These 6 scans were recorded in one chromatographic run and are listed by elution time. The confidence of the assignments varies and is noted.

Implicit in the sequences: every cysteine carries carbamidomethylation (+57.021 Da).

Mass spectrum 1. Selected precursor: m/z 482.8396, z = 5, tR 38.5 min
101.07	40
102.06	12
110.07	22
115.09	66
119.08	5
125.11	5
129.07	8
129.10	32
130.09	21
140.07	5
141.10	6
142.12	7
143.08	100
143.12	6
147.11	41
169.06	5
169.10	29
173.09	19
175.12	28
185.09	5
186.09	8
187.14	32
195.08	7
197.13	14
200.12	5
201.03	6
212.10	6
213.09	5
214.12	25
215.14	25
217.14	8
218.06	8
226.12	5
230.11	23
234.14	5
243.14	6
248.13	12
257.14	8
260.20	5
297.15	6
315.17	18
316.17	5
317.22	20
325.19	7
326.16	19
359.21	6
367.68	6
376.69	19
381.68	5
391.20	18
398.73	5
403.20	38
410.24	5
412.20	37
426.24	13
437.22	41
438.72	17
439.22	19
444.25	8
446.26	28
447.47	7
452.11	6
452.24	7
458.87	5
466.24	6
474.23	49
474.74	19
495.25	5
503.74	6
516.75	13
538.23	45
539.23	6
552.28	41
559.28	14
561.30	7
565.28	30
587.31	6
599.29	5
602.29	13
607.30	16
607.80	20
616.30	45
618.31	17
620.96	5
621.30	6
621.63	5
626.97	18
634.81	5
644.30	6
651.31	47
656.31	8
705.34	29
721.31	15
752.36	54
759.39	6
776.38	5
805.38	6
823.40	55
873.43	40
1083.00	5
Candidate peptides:
  LTQTSGQSTHTHKEPASGDEGIK selected as M+1 [90%]
Theoretical neutral mass: 2408.1568 Da
Fragment ions: imm(Q) = 101.07 | imm(E) = 102.06 | imm(H) = 110.07 | y1-H2O = 129.10 | y1-NH3 = 130.09 | y1 = 147.11 | a2 = 187.14 | b2-H2O = 197.13 | b2 = 215.14 | y2 = 260.20 | y3 = 317.22 | b3-H2O = 325.19 | b4-H2O = 426.24 | y9²⁺ = 437.22 | b4 = 444.25 | y4 = 446.26 | y5 = 561.30 | y16³⁺ = 565.28 | y6 = 618.31 | y18³⁺ = 626.97 | y7 = 705.34 | y8 = 776.38 | y9 = 873.43

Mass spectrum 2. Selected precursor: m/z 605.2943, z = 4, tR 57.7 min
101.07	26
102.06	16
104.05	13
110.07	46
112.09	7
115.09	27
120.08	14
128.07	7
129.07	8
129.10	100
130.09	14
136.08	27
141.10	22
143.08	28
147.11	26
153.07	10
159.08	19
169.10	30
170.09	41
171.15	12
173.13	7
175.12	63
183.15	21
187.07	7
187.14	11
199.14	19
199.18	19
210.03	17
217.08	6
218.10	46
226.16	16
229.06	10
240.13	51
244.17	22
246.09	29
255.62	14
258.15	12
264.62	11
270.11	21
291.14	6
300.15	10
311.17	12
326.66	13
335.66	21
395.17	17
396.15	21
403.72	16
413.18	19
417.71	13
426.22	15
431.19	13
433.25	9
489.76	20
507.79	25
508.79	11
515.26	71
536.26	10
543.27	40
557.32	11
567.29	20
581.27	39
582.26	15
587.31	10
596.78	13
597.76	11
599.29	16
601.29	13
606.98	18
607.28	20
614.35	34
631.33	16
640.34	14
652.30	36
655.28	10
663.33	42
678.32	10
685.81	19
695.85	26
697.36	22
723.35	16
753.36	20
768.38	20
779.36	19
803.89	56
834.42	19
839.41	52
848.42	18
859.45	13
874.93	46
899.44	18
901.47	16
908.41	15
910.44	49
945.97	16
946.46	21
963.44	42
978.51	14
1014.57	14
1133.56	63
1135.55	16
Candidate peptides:
  QGTGSPAAAATDEKPKETYPNER [99%]
Theoretical neutral mass: 2417.1459 Da
Fragment ions: a1 = 101.07 | imm(E) = 102.06 | imm(R-NH3) = 112.09 | imm(Y) = 136.08 | y1 = 175.12 | int(PAA) = 240.13 | b3-NH3 = 270.11 | int(PAAA) = 311.17 | b5-H2O = 413.18 | b5 = 431.19 | y4 = 515.26 | y13³⁺ = 536.26 | y9²⁺ = 567.29 | b7-H2O = 581.27 | b7 = 599.29 | y10²⁺ = 631.33 | b8-H2O = 652.30 | y18³⁺ = 663.33 | y5 = 678.32 | y11²⁺ = 695.85 | b9-H2O = 723.35 | y12²⁺ = 753.36 | y6 = 779.36 | y13²⁺ = 803.89 | y14²⁺ = 839.41 | y15²⁺ = 874.93 | y7 = 908.41 | y16²⁺ = 910.44 | y17²⁺ = 945.97 | y17²⁺ M+1 = 946.46 | y9 = 1133.56

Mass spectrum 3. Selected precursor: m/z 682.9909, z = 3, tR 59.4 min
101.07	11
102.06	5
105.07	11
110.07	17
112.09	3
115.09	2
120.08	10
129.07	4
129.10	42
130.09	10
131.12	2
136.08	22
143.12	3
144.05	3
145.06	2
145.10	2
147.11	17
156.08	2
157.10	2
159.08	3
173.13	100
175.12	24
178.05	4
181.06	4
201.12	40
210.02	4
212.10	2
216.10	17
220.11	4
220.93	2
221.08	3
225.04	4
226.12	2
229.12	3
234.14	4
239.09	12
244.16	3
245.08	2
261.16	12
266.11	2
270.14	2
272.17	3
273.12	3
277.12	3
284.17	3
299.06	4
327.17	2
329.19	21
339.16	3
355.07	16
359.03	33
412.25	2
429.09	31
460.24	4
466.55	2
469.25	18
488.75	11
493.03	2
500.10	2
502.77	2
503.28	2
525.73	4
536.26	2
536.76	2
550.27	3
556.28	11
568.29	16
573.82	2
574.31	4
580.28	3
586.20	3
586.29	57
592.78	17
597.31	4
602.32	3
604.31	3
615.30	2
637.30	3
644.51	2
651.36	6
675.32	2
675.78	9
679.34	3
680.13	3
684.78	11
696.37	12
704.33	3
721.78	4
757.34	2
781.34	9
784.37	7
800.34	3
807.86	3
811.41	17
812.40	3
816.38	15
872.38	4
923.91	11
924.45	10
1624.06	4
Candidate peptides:
  SLSQGSTNSNM(+15.99)LDVQGGAHK [90%]
Theoretical neutral mass: 2045.9436 Da
Fragment ions: imm(Q) = 101.07 | imm(H) = 110.07 | y1-H2O = 129.10 | y1-NH3 = 130.09 | y1 = 147.11 | a2 = 173.13 | b2 = 201.12 | b3-H2O = 270.14 | int(SQG) = 273.12 | y2 = 284.17 | y5 = 469.25 | y10²⁺ = 536.26 | y10²⁺ M+1 = 536.76 | y6-NH3 = 580.28 | y6 = 597.31 | y7-NH3 = 679.34 | y7 = 696.37 | b8-H2O = 757.34 | y16-CH4SO²⁺ = 784.37 | y16-NH3²⁺ = 807.86 | y8 = 811.41 | y16²⁺ = 816.38 | y18²⁺ = 923.91

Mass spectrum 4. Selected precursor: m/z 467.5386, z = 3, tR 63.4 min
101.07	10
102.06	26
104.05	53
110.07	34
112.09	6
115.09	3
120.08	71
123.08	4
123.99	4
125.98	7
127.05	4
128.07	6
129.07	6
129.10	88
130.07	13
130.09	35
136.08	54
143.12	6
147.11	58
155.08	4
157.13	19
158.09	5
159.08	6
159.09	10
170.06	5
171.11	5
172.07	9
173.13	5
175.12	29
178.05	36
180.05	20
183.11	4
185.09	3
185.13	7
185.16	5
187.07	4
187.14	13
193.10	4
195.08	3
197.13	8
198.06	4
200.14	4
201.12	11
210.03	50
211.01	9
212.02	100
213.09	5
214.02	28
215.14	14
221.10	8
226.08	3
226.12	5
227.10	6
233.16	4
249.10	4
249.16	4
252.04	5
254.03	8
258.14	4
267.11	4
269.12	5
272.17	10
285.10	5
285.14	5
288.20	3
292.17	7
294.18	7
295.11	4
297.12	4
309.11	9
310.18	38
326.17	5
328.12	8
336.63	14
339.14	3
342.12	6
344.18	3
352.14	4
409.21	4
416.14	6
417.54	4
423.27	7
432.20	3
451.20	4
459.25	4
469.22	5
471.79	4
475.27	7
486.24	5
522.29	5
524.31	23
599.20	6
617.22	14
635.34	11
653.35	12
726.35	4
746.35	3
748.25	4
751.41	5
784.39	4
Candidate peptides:
  M(+15.99)MHSNMETLYK [50%]
  MM(+15.99)HSNMETLYK [45%]
Fragment ions (top candidate): imm(E) = 102.06 | imm(M) = 104.05 | imm(H) = 110.07 | y1-H2O = 129.10 | y1-NH3 = 130.09 | imm(Y) = 136.08 | y1 = 147.11 | y2-H2O = 292.17 | b5²⁺ = 309.11 | y2 = 310.18 | int(ETL-H2O) = 326.17 | int(HSN) = 339.14 | int(ETL) = 344.18 | b3-CH4SO = 352.14 | b3 = 416.14 | y3 = 423.27 | y4 = 524.31 | b5-H2O = 599.20 | b5 = 617.22 | y5-H2O = 635.34 | y5 = 653.35 | b6 = 748.25 | y6 = 784.39

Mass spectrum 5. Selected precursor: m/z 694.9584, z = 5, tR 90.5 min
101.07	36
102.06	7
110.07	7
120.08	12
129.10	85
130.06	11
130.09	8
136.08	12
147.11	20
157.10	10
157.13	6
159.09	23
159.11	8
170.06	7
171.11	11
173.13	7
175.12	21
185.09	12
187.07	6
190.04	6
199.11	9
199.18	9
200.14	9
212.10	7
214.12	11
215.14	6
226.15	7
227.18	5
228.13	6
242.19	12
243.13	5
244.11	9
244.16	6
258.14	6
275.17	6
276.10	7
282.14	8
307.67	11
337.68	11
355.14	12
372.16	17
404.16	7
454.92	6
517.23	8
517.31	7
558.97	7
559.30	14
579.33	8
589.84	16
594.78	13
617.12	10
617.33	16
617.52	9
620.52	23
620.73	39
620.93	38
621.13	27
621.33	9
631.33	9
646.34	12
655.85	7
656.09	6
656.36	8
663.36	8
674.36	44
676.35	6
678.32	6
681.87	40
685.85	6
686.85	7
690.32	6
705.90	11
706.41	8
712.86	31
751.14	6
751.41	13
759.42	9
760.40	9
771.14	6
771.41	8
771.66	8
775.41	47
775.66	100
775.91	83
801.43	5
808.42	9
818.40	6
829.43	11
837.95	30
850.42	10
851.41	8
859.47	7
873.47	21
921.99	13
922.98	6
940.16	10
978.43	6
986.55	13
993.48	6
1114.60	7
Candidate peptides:
  WGQPPSPTPVPRPPDADPNTPSPKPLEGRPER selected as M+1 [90%]
Theoretical neutral mass: 3468.7538 Da
Fragment ions: imm(Q) = 101.07 | imm(E) = 102.06 | imm(W) = 159.09 | y1 = 175.12 | b2 = 244.11 | y5²⁺ = 307.67 | b3-NH3 = 355.14 | b3 = 372.16 | y12³⁺ = 454.92 | y15³⁺ = 558.97 | y15³⁺ M+1 = 559.30 | y10²⁺ = 589.84 | y29⁵⁺ = 620.52 | y29⁵⁺ M+1 = 620.73 | y29⁵⁺ M+2 = 620.93 | y29⁵⁺ M+3 = 621.13 | y12²⁺ = 681.87 | y22³⁺ = 808.42 | y15-NH3²⁺ = 829.43 | y15²⁺ = 837.95 | b8 = 851.41 | y17-H2O²⁺ = 921.99

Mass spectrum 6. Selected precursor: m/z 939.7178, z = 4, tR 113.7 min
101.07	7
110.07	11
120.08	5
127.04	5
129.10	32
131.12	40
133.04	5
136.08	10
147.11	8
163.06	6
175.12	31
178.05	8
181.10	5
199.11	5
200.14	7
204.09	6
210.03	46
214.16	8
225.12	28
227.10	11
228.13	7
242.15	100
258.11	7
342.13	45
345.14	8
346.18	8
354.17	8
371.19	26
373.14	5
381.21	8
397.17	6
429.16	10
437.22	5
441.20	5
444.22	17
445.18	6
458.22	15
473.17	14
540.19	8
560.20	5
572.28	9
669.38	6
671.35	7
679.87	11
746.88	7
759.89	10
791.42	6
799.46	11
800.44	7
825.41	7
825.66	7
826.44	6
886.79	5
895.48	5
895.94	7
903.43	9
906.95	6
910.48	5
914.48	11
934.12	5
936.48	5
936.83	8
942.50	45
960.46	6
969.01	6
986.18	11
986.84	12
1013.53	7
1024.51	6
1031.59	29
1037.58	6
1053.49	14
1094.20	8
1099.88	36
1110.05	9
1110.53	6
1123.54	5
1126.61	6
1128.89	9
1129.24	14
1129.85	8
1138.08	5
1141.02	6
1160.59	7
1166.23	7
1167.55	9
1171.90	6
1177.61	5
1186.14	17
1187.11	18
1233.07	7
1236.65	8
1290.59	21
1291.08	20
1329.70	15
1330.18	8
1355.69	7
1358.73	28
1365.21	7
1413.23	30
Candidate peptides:
  LQESPEDMPAGQTPHTVILFAHNDLVDKVQPGDR selected as M+1 [85%]
Theoretical neutral mass: 3753.8421 Da
Fragment ions: imm(Q) = 101.07 | imm(H) = 110.07 | imm(F) = 120.08 | y1 = 175.12 | int(TP-H2O) = 181.10 | int(TP) = 199.11 | int(VQ-CO) = 200.14 | a2 = 214.16 | b2-NH3 = 225.12 | int(PE) = 227.10 | int(VQ) = 228.13 | b2 = 242.15 | int(QE) = 258.11 | int(PED) = 342.13 | int(QES) = 345.14 | int(PAGQ) = 354.17 | b3 = 371.19 | int(SPED) = 429.16 | b4-NH3 = 441.20 | y4 = 444.22 | b4 = 458.22 | int(PEDM) = 473.17 | y5 = 572.28 | y6 = 671.35 | y13²⁺ = 746.88 | y8 = 914.48 | y26³⁺ = 942.50 | y17²⁺ = 969.01 | y27³⁺ = 986.18 | y9 = 1013.53 | y28³⁺ = 1024.51 | y30³⁺ = 1099.88 | b21-NH3²⁺ = 1123.54 | y10 = 1126.61 | y31³⁺ = 1128.89 | y32³⁺ = 1171.90 | y21-NH3²⁺ = 1177.61 | y21²⁺ = 1186.14 | y22²⁺ = 1236.65 | y12 = 1355.69 | y26²⁺ = 1413.23

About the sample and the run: This sample is of Homo sapiens origin. Sample details: strain: primary erythroid progenitor (CFU-E) cells; material: whole cell lysate; clinical group: healthy donor; treatment: unstimulated, growth factor deprived; method: label-free LC-MS/MS, Q Exactive. Enzyme used for proteolysis: trypsin. The fragmentation method was HCD.